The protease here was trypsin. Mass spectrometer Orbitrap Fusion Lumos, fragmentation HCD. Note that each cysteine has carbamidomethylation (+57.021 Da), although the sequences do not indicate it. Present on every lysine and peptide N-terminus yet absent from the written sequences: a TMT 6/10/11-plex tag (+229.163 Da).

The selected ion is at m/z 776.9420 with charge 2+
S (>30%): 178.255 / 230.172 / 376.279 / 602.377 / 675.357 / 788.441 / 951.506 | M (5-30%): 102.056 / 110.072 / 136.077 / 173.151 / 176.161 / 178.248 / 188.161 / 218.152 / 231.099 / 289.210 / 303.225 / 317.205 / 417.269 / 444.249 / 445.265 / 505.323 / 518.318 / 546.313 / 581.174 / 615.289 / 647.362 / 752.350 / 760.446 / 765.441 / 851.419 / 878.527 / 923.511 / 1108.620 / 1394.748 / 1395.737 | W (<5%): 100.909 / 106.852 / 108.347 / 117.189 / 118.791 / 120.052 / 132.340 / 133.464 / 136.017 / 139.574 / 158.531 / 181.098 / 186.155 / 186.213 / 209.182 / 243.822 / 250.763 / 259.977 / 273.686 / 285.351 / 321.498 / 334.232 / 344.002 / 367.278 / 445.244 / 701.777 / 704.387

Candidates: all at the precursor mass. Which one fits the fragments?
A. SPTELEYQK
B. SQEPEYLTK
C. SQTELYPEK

C fits best. Matched b and y ions: 2 for A, 4 for B and 12 for C.

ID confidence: confident
Fragment assignments:
mz,ion
102.06,immonium E
136.08,immonium Y
230.17,intact tag
231.10,TE internal
289.21,a1
317.21,b1
376.28,y1
417.27,a2
445.27,b2
505.32,y2
518.32,a3
546.31,b3
602.38,y3
647.36,a4
675.36,b4
760.45,a5
765.44,y4
788.44,b5
878.53,y5
923.51,a6
951.51,b6
1108.62,y7